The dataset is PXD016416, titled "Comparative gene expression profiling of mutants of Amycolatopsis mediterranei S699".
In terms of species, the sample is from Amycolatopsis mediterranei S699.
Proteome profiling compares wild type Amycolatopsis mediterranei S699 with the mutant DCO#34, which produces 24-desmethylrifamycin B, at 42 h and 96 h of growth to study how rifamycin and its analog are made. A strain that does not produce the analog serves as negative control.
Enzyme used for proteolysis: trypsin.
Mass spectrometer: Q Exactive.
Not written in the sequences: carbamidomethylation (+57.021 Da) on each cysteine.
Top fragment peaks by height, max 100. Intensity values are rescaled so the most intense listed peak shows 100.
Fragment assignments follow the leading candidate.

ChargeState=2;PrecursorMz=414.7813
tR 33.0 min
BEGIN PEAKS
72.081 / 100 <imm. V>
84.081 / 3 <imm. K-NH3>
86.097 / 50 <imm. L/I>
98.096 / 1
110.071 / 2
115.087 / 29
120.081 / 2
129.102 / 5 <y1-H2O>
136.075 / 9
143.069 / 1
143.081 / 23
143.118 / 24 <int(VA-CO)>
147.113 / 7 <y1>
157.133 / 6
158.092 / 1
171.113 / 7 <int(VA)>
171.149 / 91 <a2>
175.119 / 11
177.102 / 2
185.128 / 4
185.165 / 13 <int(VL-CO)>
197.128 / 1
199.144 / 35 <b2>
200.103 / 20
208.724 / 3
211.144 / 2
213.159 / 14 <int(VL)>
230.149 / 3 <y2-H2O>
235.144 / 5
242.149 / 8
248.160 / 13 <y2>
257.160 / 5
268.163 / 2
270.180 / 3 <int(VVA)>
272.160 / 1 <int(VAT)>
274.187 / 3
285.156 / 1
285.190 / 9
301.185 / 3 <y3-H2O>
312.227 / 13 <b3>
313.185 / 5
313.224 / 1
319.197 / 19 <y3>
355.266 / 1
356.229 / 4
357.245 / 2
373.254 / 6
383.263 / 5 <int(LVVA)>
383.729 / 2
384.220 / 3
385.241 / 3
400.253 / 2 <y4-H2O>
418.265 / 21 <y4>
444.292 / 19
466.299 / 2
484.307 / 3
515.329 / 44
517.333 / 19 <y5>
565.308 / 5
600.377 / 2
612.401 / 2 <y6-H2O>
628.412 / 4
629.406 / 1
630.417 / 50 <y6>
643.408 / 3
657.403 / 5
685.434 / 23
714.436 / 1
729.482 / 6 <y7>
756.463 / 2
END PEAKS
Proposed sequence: VVLVVATK (prob. 0.99)
Mass error: +0.0 ppm
Matched intensity: 64%
Backbone bonds with an ion: 7 of 7
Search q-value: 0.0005
Source protein: LmbE family protein (RAM_35985, A0A9R0P3Q7)
Location: 32-39
Species: Amycolatopsis mediterranei
Neutral mass: 827.548 Da
Stretches of unproven order: none
Apparently also in the isolation window: AAGLAAVVR, charge 2, m/z 414.26; its peaks: 143.081 -> b2, 175.119 -> y1, 200.103 -> b3, 274.187 -> y2, 313.185 -> b4, 373.254 -> y3, 384.220 -> b5, 444.292 -> y4, 515.329 -> y5, 628.412 -> y6, 685.434 -> y7